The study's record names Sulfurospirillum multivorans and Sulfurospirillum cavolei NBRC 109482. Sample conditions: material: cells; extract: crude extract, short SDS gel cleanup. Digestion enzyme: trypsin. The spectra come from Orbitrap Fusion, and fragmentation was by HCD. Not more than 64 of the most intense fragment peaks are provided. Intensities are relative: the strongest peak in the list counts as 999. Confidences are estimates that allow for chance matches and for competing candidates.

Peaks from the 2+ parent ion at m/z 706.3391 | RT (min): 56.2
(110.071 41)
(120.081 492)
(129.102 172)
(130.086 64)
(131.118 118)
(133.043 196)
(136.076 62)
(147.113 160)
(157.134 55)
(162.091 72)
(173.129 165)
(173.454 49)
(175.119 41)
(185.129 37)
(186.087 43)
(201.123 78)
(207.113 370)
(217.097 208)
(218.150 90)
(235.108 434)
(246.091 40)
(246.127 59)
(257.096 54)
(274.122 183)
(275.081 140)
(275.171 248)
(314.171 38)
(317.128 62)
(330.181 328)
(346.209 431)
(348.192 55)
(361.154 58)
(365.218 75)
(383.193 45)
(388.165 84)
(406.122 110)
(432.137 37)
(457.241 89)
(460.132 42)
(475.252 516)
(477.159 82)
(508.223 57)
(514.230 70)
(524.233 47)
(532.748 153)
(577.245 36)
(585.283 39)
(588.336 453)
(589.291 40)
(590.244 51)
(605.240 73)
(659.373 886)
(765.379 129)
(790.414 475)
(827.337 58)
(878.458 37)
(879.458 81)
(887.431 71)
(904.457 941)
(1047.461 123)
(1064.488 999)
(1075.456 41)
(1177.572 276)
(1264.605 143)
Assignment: FSLC(cam)NMAIEAGAK [99%]
PTMs: carbamidomethylation on C4
Molecular formula: C60H98N16O19S2
Theoretical neutral mass: 1410.6636 Da
Mass error: +0.1 ppm
Explained intensity: 87%
Bonds covered: 12 of 12
Precursor neutral mass: 1410.664 Da
Order not fixed by the main ion series: none
Matched peaks: 120.081 F immonium; 129.102 y1-H2O; 130.086 y1-NH3; 133.043 C(cam) immonium; 147.113 y1; 157.134 internal-AI-CO; 185.129 internal-AI; 201.123 y2-NH3; 207.113 a2; 217.097 b2-H2O; 218.150 y2; 235.108 b2; 246.091 internal-NM; 246.127 internal-LC(cam)-CO; 274.122 internal-LC(cam); 275.081 internal-C(cam)N; 275.171 y3; 314.171 internal-AIE; 317.128 internal-NMA; 330.181 b3-H2O; 346.209 y4; 348.192 b3; 361.154 internal-SLC(cam); 388.165 internal-LC(cam)N; 406.122 internal-C(cam)NM; 457.241 y5-H2O; 475.252 y5; 477.159 internal-C(cam)NMA; 508.223 b4; 524.233 y10-NH3++; 532.748 y10++; 588.336 y6; 589.291 y11++; 605.240 b5-NH3; 659.373 y7; 790.414 y8; 887.431 y9-NH3; 904.457 y9; 1047.461 y10-NH3; 1064.488 y10; 1177.572 y11; 1264.605 y12